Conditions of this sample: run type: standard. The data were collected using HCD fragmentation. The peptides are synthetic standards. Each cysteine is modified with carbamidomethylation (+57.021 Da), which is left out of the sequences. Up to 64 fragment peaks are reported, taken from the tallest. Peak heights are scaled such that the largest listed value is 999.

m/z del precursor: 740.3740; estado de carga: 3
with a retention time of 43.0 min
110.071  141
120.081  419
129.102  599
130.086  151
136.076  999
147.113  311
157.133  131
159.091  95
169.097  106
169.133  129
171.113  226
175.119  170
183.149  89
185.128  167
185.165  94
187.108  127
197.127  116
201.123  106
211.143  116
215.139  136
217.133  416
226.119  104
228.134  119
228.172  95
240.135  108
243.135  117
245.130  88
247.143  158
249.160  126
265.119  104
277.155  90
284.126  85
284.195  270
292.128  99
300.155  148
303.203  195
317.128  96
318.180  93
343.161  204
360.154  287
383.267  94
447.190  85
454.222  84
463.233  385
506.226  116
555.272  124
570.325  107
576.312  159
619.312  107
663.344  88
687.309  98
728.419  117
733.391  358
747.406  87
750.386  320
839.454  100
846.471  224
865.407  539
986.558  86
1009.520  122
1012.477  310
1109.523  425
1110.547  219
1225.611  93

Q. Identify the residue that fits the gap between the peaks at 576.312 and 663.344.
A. The peaks are 87.032 apart, matching serine (S) with residue mass 87.032.

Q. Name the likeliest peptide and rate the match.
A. VKDVQYIYTPFDSSLCGVK
ID confidence: 99%

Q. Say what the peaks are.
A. y1 147.113, y3 303.203, y4 463.233, y5 576.312, y6 663.344, y7 750.386, y8 865.407, y9 1012.477, y10 1109.523, y10++ 555.272, b2 228.172, b5 570.325, b6 733.391, b7 846.471, b8 1009.520, y1-H2O 129.102, y1-NH3 130.086, b2-NH3 211.143, b5-NH3++ 277.155, int(SL) 201.123, int(PF-CO) 217.133, int(VQ) 228.134, int(PF) 245.130, int(YT) 265.119, int(QY) 292.128, int(CGV) 317.128, int(DVQ) 343.161, int(PFD) 360.154, int(PFDS) 447.190, int(DVQY) 506.226, F immonium 120.081, Y immonium 136.076

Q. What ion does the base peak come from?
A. Peak at m/z 136.076, assigned Y immonium: the immonium ion of tyrosine.